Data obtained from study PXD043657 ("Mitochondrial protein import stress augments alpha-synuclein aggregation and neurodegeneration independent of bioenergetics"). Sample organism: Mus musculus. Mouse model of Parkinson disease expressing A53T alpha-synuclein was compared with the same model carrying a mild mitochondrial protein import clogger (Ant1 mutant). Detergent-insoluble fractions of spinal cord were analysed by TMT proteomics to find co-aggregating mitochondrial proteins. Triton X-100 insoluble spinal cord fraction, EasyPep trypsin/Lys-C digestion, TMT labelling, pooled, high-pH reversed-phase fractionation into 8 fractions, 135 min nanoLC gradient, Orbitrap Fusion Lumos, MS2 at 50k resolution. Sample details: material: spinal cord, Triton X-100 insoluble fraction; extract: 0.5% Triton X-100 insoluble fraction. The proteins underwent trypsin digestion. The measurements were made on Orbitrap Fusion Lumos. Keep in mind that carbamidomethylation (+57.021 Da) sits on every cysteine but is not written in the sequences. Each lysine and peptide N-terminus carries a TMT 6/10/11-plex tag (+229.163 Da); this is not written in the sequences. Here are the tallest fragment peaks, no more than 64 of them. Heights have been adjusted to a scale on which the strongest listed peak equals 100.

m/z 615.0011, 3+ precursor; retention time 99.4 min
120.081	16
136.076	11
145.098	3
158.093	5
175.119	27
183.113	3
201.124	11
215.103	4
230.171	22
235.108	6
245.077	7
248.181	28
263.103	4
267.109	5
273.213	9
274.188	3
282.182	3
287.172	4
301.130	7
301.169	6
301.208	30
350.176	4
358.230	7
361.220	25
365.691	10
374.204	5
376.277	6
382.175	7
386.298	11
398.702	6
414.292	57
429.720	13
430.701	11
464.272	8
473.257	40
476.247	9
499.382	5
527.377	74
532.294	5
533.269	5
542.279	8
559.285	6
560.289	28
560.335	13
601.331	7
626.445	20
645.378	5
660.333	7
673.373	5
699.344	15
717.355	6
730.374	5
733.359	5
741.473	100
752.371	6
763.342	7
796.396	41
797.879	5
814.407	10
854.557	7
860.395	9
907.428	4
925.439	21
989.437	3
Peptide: AILVDLEPGT[Dehydrated]M[Oxidation]DSVR, probability 70%; else AILVDLEPGTM[Oxidation]D[Dehydrated]SVR, probability 5%
Localization is not certain.
Fragment assignments for the first candidate:
y1-NH3+ 158.09
y1+ 175.12
int VD 215.10
intact tag 230.17
a1+ 273.21
y2+ 274.19
b1+ 301.21
y7-CH4SO++ 350.18
y3+ 361.22
y7++ 382.18
a2+ 386.30
y8-CH4SO++ 398.70
b2+ 414.29
y8++ 430.70
y4+ 476.25
a3+ 499.38
b3+ 527.38
y5-CH4SO+ 559.29
b4+ 626.45
y7-CH4SO+ 699.34
b5+ 741.47
y7+ 763.34
y8-CH4SO+ 796.40
b6+ 854.56
y8+ 860.40
y9-CH4SO+ 925.44
y9+ 989.44